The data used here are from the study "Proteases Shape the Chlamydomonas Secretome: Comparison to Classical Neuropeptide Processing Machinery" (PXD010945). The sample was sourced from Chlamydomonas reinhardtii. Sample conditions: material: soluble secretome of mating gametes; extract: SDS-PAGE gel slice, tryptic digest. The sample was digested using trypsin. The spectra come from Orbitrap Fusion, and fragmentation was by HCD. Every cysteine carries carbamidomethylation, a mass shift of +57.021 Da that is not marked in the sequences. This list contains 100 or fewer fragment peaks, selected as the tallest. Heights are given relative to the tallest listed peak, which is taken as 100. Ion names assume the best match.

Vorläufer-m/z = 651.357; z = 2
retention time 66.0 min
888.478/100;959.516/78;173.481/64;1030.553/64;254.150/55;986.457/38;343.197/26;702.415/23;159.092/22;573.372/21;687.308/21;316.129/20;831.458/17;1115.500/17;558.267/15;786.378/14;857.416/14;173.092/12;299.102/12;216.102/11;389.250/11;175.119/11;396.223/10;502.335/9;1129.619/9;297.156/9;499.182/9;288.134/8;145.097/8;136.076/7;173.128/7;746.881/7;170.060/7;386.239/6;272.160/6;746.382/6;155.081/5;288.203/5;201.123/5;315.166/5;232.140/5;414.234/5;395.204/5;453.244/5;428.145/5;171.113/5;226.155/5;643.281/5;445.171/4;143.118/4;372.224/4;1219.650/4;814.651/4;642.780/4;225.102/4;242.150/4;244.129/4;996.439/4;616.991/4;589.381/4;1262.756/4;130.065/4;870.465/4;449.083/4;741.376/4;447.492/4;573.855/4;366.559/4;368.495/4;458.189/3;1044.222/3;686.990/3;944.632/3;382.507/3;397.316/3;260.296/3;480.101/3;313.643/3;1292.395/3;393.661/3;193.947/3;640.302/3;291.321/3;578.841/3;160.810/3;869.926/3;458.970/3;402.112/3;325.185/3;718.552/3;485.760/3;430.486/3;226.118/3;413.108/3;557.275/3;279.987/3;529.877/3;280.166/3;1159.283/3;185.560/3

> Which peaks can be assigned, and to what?
ion	m/z
y(1) +R	175.119
y(2) +I	288.203
y(3) +T	389.250
y(4) +L	502.335
y(5) +A	573.372
y(6) +E	702.415
y(7) +E	831.458
y(8) +G	888.478
y(9) +A	959.516
y(10) +A	1030.553
y(11) +V	1129.619
b(2) +AT	173.092
b(3) +V	272.160
b(4) +A	343.197
b(5) +A	414.234
y(3)-NH3	372.224
y(8)-H2O	870.465
b(2)-H2O	155.081
b(3)-H2O	254.150
b(4)-H2O	325.185
b(5)-H2O	396.223
b(6)-H2O	453.244
a(2)	145.097
a(5)	386.239
internal VA-CO	143.118
internal VA	171.113
internal TV-CO	173.128
internal TV	201.123
internal VAA	242.150

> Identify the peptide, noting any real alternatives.
#1 ATVAAGEEALTIR (prob. 99%)

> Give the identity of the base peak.
The ion y(8) gives the peak at m/z 888.478; it corresponds to the last 8 residues (GEEALTIR), charge 1+.

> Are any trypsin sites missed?
There are none.

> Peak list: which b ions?
b2, b3, b4 and b5.